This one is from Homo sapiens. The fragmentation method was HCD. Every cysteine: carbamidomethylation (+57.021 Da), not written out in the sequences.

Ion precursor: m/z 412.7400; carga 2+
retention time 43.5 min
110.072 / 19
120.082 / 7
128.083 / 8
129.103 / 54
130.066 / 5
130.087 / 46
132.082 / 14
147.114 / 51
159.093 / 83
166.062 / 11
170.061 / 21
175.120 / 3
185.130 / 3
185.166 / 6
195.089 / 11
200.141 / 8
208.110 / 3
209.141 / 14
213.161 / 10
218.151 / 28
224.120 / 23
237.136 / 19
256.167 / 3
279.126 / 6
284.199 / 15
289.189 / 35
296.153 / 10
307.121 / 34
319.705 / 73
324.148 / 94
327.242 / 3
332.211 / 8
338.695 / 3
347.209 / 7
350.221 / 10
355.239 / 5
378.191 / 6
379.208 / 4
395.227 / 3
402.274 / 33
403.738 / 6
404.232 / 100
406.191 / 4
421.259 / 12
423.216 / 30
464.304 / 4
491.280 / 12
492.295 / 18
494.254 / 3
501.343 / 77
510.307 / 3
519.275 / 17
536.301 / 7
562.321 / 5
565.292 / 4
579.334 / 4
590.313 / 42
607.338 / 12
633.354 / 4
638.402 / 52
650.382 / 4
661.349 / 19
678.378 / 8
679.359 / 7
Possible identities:
1) WHVIAAK (probable, 90%)
PTMs: none; Elemental formula: C40H61N11O8; Theoretical neutral mass: 823.4705 Da; Explained intensity: 74%; Backbone bonds with an ion: 6 of 6; Precursor neutral mass: 823.465 Da
Assigned peaks: 404.232 is parent-NH3++ | 324.148 is b2 | 159.093 is imm(W) | 501.343 is y5 | 319.705 is y6++ | 129.103 is y1-H2O | 638.402 is y6 | 147.114 is y1 | 130.087 is y1-NH3 | 289.189 is y3 | 402.274 is y4 | 423.216 is b3 | 218.151 is y2 | 110.072 is imm(H) | 237.136 is int. HV | 284.199 is int. VIA | 209.141 is int. HV-CO | 607.338 is b5 | 421.259 is int. HVIA | 296.153 is a2 | 213.161 is int. VI | 350.221 is int. HVI | 678.378 is b6 | 200.141 is y2-H2O | 536.301 is b4 | 403.738 is parent-H2O++ | 185.166 is int. VI-CO | 355.239 is int. VIAA | 650.382 is a6 | 256.167 is int. IAA | 185.130 is int. IA